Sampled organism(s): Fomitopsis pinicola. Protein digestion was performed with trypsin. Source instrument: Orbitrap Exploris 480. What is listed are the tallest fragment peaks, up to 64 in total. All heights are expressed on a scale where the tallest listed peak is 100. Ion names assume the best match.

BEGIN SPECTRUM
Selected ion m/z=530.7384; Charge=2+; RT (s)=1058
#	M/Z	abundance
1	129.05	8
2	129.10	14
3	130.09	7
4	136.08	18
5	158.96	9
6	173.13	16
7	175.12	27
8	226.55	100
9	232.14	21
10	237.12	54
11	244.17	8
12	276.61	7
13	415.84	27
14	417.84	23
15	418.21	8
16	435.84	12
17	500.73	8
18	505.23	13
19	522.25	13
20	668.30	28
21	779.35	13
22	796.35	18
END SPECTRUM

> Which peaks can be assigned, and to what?
Y immonium	136.08
y1+	175.12
y2+	232.14
a2+	237.12
y4+	418.21
y5+	505.23
y6+	668.30
y7-NH3+	779.35
y7+	796.35

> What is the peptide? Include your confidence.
{"TYQYSADGR": 0.99}

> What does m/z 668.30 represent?
The annotation at m/z 668.30 is y6+, which stands for the last 6 residues (YSADGR), charge 1+.